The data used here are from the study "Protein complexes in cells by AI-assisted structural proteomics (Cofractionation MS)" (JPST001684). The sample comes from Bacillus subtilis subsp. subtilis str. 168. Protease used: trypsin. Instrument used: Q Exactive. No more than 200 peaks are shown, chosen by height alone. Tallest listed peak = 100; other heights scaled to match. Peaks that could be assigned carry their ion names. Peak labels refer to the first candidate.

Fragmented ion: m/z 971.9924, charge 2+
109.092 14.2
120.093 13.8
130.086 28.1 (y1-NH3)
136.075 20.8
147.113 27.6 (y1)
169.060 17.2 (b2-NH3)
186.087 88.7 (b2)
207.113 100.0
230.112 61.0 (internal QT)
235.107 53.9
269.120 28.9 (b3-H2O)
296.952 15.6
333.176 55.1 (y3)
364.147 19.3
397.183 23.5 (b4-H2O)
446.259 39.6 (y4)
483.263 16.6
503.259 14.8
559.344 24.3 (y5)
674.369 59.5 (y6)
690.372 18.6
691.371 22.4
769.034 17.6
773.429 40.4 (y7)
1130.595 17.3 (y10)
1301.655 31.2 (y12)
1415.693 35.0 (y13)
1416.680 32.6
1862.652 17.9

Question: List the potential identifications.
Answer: GQTQINGNEDIVDLLGEK - 0.99

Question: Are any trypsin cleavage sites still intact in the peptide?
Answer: None.

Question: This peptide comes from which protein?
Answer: Methyl-accepting chemotaxis protein TlpC (tlpC, P39209), residues 78 to 95.

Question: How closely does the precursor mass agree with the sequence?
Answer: m/z (calc) = 971.9895; error = +3.0 ppm.

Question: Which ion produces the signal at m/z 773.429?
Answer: Identity of m/z 773.429: y7 - the last 7 residues (VDLLGEK), charge 1+.